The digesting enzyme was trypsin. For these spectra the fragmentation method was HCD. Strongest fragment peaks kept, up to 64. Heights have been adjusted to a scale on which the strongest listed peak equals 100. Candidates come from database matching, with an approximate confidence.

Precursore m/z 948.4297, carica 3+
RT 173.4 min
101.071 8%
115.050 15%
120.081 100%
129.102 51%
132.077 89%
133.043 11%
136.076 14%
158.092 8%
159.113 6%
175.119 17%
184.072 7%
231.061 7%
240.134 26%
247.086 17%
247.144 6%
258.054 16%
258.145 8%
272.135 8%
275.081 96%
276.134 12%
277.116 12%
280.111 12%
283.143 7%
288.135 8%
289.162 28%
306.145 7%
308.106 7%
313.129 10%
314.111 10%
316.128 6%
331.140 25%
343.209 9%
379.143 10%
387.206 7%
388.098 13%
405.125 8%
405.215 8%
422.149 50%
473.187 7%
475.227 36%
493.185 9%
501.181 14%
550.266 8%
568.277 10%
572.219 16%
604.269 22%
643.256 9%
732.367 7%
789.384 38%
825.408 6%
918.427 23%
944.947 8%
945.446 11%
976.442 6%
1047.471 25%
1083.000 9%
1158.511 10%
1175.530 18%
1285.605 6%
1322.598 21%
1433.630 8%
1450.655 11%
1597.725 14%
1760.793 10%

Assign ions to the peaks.
175.119 -> y1 | 289.162 -> y2 | 475.227 -> y4 | 604.269 -> y5 | 732.367 -> y6 | 789.384 -> y7 | 918.427 -> y8 | 1047.471 -> y9 | 1175.530 -> y10 | 1322.598 -> y11 | 1450.655 -> y12 | 1597.725 -> y13 | 1760.793 -> y14 | 944.947 -> y15^2 | 1083.000 -> y17^2 | 275.081 -> b2 | 422.149 -> b3 | 493.185 -> b4 | 158.092 -> y1-NH3 | 272.135 -> y2-NH3 | 1158.511 -> y10-NH3 | 1433.630 -> y12-NH3 | 258.054 -> b2-NH3 | 405.125 -> b3-NH3 | 247.086 -> a2 | 240.134 -> internal-EK-H2O | 247.144 -> internal-VF | 258.145 -> internal-EK | 276.134 -> internal-FQ | 277.116 -> internal-FE | 280.111 -> internal-C[Carbamidomethyl]F-CO | 288.135 -> internal-FAS-H2O | 306.145 -> internal-FAS | 308.106 -> internal-C[Carbamidomethyl]F | 379.143 -> internal-C[Carbamidomethyl]FA | 387.206 -> internal-FEK-H2O | 405.215 -> internal-FEK | 568.277 -> internal-FEKY | 101.071 -> imm. Q | 120.081 -> imm. F | 133.043 -> imm. C(cam) | 136.076 -> imm. Y | 945.446 -> y15^2 isotope

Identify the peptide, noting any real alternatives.
NC[Carbamidomethyl]FASVFEKYFQFQEEGKEGENR (almost certain)

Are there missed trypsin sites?
n = 2; after K9 and K18.

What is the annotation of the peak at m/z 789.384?
m/z 789.384 is assigned as y7, that is, the last 7 residues (GKEGENR), charge 1+.